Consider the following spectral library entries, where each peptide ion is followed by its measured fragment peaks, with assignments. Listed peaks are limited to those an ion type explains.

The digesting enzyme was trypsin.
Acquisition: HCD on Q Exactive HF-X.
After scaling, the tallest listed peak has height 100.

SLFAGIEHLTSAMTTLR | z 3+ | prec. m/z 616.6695
104.054 / 2 [Imm-M]; 110.073 / 5 [Imm-H]; 120.082 / 47 [Imm-F]; 173.131 / 100 [a2]; 175.121 / 6 [y1]; 191.120 / 8 [int(FA-CO)]
201.126 / 36 [b2]; 219.115 / 6 [int(FA)]; 223.158 / 2 [int(HL-CO)]; 233.168 / 2 [int(LF-CO)]; 249.101 / 2 [int(EH-H2O)]; 251.152 / 4 [int(HL)]
261.163 / 2 [int(LF)]; 267.113 / 4 [int(EH)]; 276.139 / 6 [int(FAG)]; 288.205 / 2 [y2]; 348.196 / 11 [b3]; 380.199 / 2 [int(IEH)]
389.257 / 2 [y3]; 437.217 / 4 [int(GIEH)]; 490.307 / 7 [y4]; 565.809 / 13 [y10^2]; 621.341 / 15 [y5]; 630.333 / 4 [y11^2]
686.874 / 2 [y12^2]; 692.386 / 6 [y6]; 706.376 / 4 [y13-H2O^2]; 715.387 / 25 [y13^2]; 741.901 / 3 [y14-H2O^2]; 742.402 / 3 [y14-H2O^2 isotope]
750.905 / 27 [y14^2]; 779.419 / 12 [y7]; 815.439 / 4 [y15-H2O^2]; 824.441 / 41 [y15^2]; 880.466 / 31 [y8]; 993.552 / 16 [y9]
1130.611 / 8 [y10]; 1259.659 / 6 [y11]
Confidence in the match: 99%

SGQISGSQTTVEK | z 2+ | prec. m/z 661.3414
101.073 / 59 [Imm-Q]; 117.068 / 5 [a2]; 129.104 / 11 [y1-H2O]; 130.088 / 4 [y1-NH3]; 145.063 / 17 [b2]; 147.115 / 10 [y1]
186.090 / 7 [int(GQ)]; 245.129 / 7 [a3]; 258.149 / 7 [y2-H2O]; 273.122 / 87 [b3]; 276.159 / 10 [y2]; 358.214 / 10 [a4]
360.156 / 6 [int(SGSQ)]; 369.184 / 4 [b4-NH3]; 375.229 / 9 [y3]; 386.209 / 9 [b4]; 473.242 / 3 [b5]; 476.276 / 6 [y4]
577.327 / 7 [y5]; 580.309 / 7 [y11-H2O^2]; 705.380 / 6 [y6]; 792.415 / 8 [y7]; 849.442 / 39 [y8]; 918.461 / 7 [y9-H2O]
936.474 / 100 [y9]; 1049.559 / 33 [y10]
Confidence in the match: 99%